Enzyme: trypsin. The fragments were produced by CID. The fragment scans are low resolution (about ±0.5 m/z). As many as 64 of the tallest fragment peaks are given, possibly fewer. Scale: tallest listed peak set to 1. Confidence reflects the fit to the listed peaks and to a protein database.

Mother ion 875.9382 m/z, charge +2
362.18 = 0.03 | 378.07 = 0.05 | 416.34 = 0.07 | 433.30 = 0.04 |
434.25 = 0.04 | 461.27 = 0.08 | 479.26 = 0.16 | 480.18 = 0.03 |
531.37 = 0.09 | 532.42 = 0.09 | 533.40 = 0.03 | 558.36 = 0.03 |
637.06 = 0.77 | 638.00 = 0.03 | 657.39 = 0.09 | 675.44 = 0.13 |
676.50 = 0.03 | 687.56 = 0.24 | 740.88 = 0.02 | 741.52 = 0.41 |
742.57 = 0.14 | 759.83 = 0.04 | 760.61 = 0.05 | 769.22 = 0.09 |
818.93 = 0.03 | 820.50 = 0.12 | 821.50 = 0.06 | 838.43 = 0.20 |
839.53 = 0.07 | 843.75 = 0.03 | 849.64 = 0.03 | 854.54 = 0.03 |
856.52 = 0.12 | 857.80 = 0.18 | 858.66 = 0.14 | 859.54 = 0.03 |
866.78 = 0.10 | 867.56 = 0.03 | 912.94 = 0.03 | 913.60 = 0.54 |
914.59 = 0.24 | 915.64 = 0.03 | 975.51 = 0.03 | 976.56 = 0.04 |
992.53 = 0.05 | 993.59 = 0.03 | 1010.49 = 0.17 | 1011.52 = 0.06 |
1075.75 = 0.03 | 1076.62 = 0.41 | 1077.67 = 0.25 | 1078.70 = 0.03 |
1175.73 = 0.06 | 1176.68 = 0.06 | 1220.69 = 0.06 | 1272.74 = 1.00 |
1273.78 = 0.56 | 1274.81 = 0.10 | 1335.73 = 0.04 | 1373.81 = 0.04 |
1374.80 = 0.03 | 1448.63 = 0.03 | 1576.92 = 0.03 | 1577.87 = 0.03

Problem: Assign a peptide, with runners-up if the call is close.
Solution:
1. VDYTPVYGDPIDLQR - almost certain

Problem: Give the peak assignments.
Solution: 1272.74 -> y11, 637.06 -> y11^2, 1273.78 -> y11 M+1, 913.60 -> y8, 741.52 -> y6, 1076.62 -> y9, 1077.67 -> y9 M+1, 914.59 -> y8 M+1, 687.56 -> y12^2, 838.43 -> b7, 1010.49 -> b9, 479.26 -> b4, 742.57 -> y6 M+1, 675.44 -> b6, 856.52 -> y7, 820.50 -> b7-H2O, 866.78 -> parent-H2O^2, 769.22 -> y13^2, 531.37 -> y4, 657.39 -> b6-H2O, 461.27 -> b4-H2O, 416.34 -> y3, 1220.69 -> b11, 1175.73 -> y10, 821.50 -> b7-H2O M+1, 1011.52 -> b9 M+1, 1176.68 -> y10 M+1, 992.53 -> b9-H2O, 1373.81 -> y12, 1335.73 -> b12, 676.50 -> b6 M+1, 1448.63 -> b13, 480.18 -> b4 M+1, 993.59 -> b9-H2O M+1, 1576.92 -> b14, 558.36 -> b5-H2O, 1374.80 -> y12 M+1, 1577.87 -> b14 M+1

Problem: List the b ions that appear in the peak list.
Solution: b4, b6, b7, b9, b11, b12, b13 and b14.

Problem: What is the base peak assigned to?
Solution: The signal at m/z 1272.74 corresponds to y11, namely the last 11 residues (PVYGDPIDLQR), charge 1+.

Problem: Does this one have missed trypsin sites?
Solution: Missed sites: 0.